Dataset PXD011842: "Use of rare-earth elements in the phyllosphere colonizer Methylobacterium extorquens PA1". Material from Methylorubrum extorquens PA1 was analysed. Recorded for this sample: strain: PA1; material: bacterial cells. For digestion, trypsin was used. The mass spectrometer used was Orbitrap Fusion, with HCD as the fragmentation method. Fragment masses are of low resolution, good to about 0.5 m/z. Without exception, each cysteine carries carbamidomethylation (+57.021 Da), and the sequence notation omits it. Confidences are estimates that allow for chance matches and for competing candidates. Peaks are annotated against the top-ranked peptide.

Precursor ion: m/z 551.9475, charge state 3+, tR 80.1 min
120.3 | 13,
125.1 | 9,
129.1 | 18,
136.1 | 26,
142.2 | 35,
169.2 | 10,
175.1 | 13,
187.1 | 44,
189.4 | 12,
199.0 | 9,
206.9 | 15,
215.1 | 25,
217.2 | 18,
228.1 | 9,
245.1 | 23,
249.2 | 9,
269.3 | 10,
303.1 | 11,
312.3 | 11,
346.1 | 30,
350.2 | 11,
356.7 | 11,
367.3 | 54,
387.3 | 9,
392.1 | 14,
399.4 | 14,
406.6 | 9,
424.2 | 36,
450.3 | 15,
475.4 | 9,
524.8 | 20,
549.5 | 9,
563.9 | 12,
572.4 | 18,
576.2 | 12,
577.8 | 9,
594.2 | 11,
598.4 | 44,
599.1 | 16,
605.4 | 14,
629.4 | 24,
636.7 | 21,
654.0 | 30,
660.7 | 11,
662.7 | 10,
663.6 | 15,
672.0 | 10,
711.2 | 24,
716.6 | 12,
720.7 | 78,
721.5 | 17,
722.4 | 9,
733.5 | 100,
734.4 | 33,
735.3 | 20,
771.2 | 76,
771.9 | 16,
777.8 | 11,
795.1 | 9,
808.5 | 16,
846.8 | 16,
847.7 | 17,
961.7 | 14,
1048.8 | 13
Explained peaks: y3 +FRK (450.3); y4 +W (636.7); y5 +P (733.5); y5²⁺ (367.3); y6 +L (846.8); y6²⁺ (424.2); y7 +D (961.7); y8 +S (1048.8); y8²⁺ (524.8); y9²⁺ +F (598.4); y11²⁺ +DE (720.7); y12²⁺ +T (771.2); b2 +IT (215.1); b7 (808.5); b3-H2O (312.3); a2 (187.1); imm. F (120.3); y5 M+1 (734.4)
Best match: ITDEFSDLPWFRK
ID confidence: 0.99
Not ruled out: -
Modifications: none
Chemical formula: C78H112N18O22
Theoretical neutral mass: 1652.8199 Da
Neutral mass: 1652.821 Da
Residues the ladder does not order: D3-E4, F11-K13